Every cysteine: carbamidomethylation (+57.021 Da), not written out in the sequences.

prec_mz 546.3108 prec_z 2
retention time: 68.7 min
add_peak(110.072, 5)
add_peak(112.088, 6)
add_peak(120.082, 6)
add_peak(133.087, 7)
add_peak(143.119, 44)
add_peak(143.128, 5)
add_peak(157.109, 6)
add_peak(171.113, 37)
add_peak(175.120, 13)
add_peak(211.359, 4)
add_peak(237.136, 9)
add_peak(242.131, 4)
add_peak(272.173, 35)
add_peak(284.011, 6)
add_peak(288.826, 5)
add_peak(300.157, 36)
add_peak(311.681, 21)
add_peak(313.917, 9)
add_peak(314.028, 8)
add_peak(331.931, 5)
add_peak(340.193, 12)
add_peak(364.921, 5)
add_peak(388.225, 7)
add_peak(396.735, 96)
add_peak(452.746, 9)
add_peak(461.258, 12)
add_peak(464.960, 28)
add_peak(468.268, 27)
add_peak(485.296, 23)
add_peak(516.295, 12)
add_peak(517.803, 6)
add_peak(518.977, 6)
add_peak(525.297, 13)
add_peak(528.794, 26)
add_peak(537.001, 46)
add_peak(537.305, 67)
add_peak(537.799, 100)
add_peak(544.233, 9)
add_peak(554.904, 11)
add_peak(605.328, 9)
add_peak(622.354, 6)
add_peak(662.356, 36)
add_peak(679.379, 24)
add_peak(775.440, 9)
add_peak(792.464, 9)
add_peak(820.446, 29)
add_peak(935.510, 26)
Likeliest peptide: GLELGHGRPR
Est. probability: 99%
PTMs: none | Elemental formula: C46H78N18O13 | Precursor mass error: +6.8 ppm | Backbone bonds with an ion: 8 of 9 | From protein: Protein KRBA1 (KRBA1, A5PL33) | Residues: 739-748 | Organism: Homo sapiens | Precursor neutral mass: 1090.607 Da | Residues the ladder does not order: G7-R8
What each peak is:
  537.799 parent-NH3 2+
  396.735 y7 2+
  537.305 parent-H2O 2+
  143.119 a2
  171.113 b2
  300.157 b3
  662.356 y6-NH3
  272.173 y2
  820.446 b8
  468.268 y4-NH3
  679.379 y6
  485.296 y4
  311.681 y5 2+
  175.120 y1
  461.258 y8 2+
  340.193 y6 2+
  605.328 y5-NH3
  792.464 y7
  775.440 y7-NH3
  452.746 y8-NH3 2+
  388.225 y7-NH3 2+
  517.803 y9 2+
  622.354 y5
  112.088 Imm-R-NH3
  157.109 y1-H2O
  110.072 Imm-H

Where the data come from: The sample derives from Homo sapiens. Proteolysis was carried out with trypsin. Dissociation method: HCD.